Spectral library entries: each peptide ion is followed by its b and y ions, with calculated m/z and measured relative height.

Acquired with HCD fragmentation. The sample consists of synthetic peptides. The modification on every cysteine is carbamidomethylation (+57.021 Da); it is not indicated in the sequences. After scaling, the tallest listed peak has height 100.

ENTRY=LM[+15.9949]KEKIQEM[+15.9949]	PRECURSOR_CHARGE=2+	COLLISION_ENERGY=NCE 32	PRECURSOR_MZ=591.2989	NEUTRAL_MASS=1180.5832
# mz|intensity|Ion
166.05|60|y1+
261.13|31|b2+
295.10|23|y2+
389.22|4|b3+
423.15|12|y3+
444.25|5|b7++
461.24|17|y7++
508.78|14|b8++
518.26|11|b4+
534.76|41|y8++
536.24|6|y4+
646.36|11|b5+
664.33|19|y5+
759.44|14|b6+
793.38|37|y6+
887.50|10|b7+
921.47|100|y7+
1016.54|5|b8+
//

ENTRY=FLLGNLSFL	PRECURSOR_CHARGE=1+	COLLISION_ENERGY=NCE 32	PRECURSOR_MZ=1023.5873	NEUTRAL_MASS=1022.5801
# mz|intensity|Ion
261.16|100|b2+
279.17|21|y2+
366.20|10|y3+
374.24|24|b3+
431.27|10|b4+
545.31|48|b5+
658.39|39|b6+
745.42|10|b7+
892.49|4|b8+
//

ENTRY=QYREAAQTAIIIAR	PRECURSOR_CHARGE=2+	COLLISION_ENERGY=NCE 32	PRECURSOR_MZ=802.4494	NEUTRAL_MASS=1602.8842
# mz|intensity|Ion
175.12|100|y1+
448.23|63|b3+
474.73|21|b8++
566.79|14|b10++
885.55|22|y8+
956.59|21|y9+
1019.49|20|b9+
1027.63|46|y10+
1132.57|18|b10+
1156.67|51|y11+
1429.78|15|b13+
//

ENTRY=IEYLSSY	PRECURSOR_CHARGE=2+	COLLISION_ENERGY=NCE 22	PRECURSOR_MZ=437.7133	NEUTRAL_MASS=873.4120
# mz|intensity|Ion
182.08|100|y1+
243.13|19|b2+
269.11|10|y2+
406.20|21|b3+
632.29|8|y5+
693.35|15|b6+
//

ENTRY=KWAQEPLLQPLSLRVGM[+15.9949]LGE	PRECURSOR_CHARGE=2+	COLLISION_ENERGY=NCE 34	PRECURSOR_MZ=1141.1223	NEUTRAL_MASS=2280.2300
# mz|intensity|Ion
148.06|2|y1+
315.18|25|b2+
386.22|24|b3+
514.28|20|b4+
643.32|76|b5+
696.39|3|b12++
740.37|5|b6+
777.39|9|y7+
819.97|5|y15++
830.98|2|b14++
853.46|14|b7+
880.51|2|b15++
884.49|3|y16++
890.48|7|y8+
948.52|5|y17++
966.54|25|b8+
977.51|13|y9+
982.54|3|b17++
1067.60|3|b19++
1077.07|3|y19++
1090.59|3|y10+
1094.60|31|b9+
1187.65|100|y11+
1315.70|24|y12+
1428.79|11|y13+
1504.85|2|b13+
1638.92|6|y15+
//

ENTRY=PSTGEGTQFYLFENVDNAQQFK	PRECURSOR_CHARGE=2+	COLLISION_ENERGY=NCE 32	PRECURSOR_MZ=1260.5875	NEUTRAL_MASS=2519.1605
# mz|intensity|Ion
147.11|20|y1+
185.09|19|b2+
286.14|16|b3+
294.18|41|y2+
343.16|23|b4+
422.24|43|y3+
472.20|76|b5+
529.23|21|b6+
550.30|41|y4+
621.34|58|y5+
630.27|20|b7+
735.38|100|y6+
758.33|46|b8+
850.41|84|y7+
905.40|37|b9+
949.47|34|y8+
1063.52|54|y9+
1068.46|30|b10+
1181.55|23|b11+
1192.56|61|y10+
1328.62|9|b12+
1339.63|100|y11+
1452.71|67|y12+
1457.66|6|b13+
1615.78|51|y13+
1762.84|22|y14+
//

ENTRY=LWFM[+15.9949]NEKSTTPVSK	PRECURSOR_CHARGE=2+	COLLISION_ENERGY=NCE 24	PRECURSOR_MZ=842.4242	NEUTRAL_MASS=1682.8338
# mz|intensity|Ion
147.11|2|y1+
234.14|34|y2+
300.17|34|b2+
430.27|78|y4+
447.24|14|b3+
531.31|9|y5+
619.31|6|y11++
632.36|6|y6+
692.84|100|y12++
719.39|18|y7+
725.86|4|b12++
785.88|26|y13++
837.36|6|b6+
847.49|12|y8+
965.45|5|b7+
1090.57|12|y10+
1237.61|15|y11+
1254.58|25|b10+
1384.68|14|y12+
1450.70|5|b12+
//

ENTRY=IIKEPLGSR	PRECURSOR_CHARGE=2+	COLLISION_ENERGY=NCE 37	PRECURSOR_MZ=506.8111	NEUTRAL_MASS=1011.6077
# mz|intensity|Ion
175.12|6|y1+
216.63|1|y4++
227.18|4|b2+
262.15|1|y2+
265.16|5|y5++
319.17|4|y3+
355.27|1|b3+
393.73|8|y7++
432.26|4|y4+
450.27|2|y8++
484.31|7|b4+
529.31|100|y5+
581.37|1|b5+
658.35|34|y6+
786.45|50|y7+
899.53|6|y8+
//

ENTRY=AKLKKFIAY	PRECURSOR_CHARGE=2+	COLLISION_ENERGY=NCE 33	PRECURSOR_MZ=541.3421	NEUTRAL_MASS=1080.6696
# mz|intensity|Ion
182.08|100|y1+
200.14|63|b2+
253.12|80|y2+
313.22|30|b3+
358.74|6|b6++
366.20|3|y3+
415.29|53|b7++
441.32|15|b4+
441.78|8|y7++
450.81|76|b8++
505.82|33|y8++
513.27|3|y4+
569.41|13|b5+
641.37|29|y5+
716.48|26|b6+
769.46|48|y6+
829.57|57|b7+
882.54|74|y7+
900.60|23|b8+
//

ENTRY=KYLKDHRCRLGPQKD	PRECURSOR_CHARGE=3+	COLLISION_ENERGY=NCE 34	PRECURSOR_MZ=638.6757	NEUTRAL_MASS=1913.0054
# mz|intensity|Ion
262.14|4|y2+
292.17|3|b2+
405.25|3|b3+
533.34|2|b4+
633.83|100|y10++
648.37|14|b5+
691.34|5|y11++
755.39|10|y12++
811.93|38|y13++
813.46|2|y7+
826.94|18|b13++
893.46|42|y14++
//

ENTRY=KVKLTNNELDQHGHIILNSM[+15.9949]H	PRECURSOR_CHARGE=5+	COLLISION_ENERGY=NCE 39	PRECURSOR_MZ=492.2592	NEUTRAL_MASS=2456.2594
# mz|intensity|Ion
156.08|100|y1+
228.17|9|b2+
303.11|12|y2+
309.14|1|y5++
342.72|1|b6++
356.27|2|b3+
390.14|19|y3+
399.75|2|b7++
464.27|7|b8++
469.35|3|b4+
493.26|2|b13+++
504.19|23|y4+
538.95|6|b14+++
570.40|2|b5+
578.32|2|b10++
617.27|19|y5+
642.35|1|b11++
684.44|3|b6+
710.88|2|b12++
739.39|7|b13++
798.48|2|b7+
807.92|11|b14++
927.53|3|b8+
1155.64|2|b10+
1283.70|1|b11+
//

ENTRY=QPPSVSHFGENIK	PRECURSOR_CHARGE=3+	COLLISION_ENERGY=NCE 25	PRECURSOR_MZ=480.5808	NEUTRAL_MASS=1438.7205
# mz|intensity|Ion
147.11|4|y1+
260.20|1|y2+
354.19|1|y6++
374.24|1|y3+
422.72|4|y7++
466.24|13|y8++
469.23|2|b9++
515.77|6|y9++
559.29|24|y10++
560.30|9|y5+
607.81|100|y11++
656.34|2|y12++
707.37|12|y6+
733.36|1|b7+
844.43|3|y7+
931.46|4|y8+
1030.53|1|y9+
1117.56|1|y10+
//